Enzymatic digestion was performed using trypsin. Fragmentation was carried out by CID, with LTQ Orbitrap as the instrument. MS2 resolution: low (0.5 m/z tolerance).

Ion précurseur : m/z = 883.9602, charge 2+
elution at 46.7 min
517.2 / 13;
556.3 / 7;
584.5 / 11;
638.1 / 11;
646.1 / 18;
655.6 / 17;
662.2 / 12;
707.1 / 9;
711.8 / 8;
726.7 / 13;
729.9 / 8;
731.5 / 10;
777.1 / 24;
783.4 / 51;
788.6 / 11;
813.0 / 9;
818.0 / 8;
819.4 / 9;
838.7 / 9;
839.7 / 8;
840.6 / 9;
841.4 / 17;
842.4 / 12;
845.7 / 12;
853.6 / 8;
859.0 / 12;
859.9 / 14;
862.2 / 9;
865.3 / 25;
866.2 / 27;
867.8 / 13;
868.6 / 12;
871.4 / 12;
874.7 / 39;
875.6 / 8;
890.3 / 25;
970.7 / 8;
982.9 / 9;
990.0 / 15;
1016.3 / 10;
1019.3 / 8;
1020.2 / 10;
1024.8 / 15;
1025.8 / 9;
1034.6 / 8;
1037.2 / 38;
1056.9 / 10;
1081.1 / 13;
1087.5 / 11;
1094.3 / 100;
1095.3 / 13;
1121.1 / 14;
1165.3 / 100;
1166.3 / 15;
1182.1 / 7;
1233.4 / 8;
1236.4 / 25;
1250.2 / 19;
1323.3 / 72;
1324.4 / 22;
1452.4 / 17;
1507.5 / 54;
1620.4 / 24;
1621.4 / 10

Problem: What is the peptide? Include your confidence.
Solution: SNLESAAGFLMEKEIK
Probability: 99%
Competing matches: none in contention

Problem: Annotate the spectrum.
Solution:
517.2 → y4+
646.1 → y5+
777.1 → y6+
890.3 → y7+
1037.2 → y8+
1094.3 → y9+
1165.3 → y10+
1236.4 → y11+
1323.3 → y12+
662.2 → y12++
1452.4 → y13+
726.7 → y13++
783.4 → y14++
729.9 → b8+
990.0 → b10+
1121.1 → b11+
1250.2 → b12+
1507.5 → b14+
1620.4 → b15+
1019.3 → y8-H2O+
1020.2 → y8-NH3+
859.0 → b9-H2O+
1233.4 → b12-NH3+
874.7 → precursor-H2O++
1095.3 → y9+ isotope
1166.3 → y10+ isotope
1324.4 → y12+ isotope
1621.4 → b15+ isotope

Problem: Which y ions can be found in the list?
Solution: y4, y5, y6, y7, y8, y9, y10, y11, y12, y13 and y14.

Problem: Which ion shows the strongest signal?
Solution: The identity of the m/z 1094.3 peak is y9+: the last 9 residues (GFLMEKEIK), charge 1+.

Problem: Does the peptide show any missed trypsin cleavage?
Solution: The chain stayed uncut after K13, which makes 1.